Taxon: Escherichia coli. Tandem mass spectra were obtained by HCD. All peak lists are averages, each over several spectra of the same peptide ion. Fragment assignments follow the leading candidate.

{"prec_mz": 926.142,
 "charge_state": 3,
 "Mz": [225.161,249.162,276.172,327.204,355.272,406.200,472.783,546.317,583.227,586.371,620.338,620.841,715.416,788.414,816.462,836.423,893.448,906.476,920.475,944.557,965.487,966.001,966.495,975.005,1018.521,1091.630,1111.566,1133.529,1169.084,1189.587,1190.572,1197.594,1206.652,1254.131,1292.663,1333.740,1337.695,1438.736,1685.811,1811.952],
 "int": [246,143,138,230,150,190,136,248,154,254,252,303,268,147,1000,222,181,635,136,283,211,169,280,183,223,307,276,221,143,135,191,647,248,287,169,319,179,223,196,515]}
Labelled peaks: 276.172 = internal-FK, 327.204 = internal-GVLG, 472.783 = y8(2+), 546.317 = y9(2+), 586.371 = y5, 715.416 = y6, 816.462 = y7, 836.423 = y21(3+), 906.476 = y15(2+), 920.475 = precursor-17(3+), 944.557 = y8, 965.487 = b9, 966.001 = y16-18(2+), 966.495 = y16-17(2+), 975.005 = y16(2+), 1018.521 = y17(2+), 1091.630 = y9, 1111.566 = y18(2+), 1169.084 = y19(2+), 1197.594 = y20(2+), 1206.652 = y10, 1254.131 = y21(2+), 1292.663 = b23-18(2+), 1337.695 = y11, 1438.736 = y12, 1685.811 = b15, 1811.952 = y15
Putative IDs:
  LGVLGDWSHPYLTMDFKTEANIIR (prob. 0.99)
Mods: none; Formula: C127H194N32O36S; Theoretical neutral mass: 2775.4054 Da; Bonds covered: 15 of 23; Protein's organism: Escherichia coli; Residues the ladder does not order: L1-V3, P10-L12, A20-R24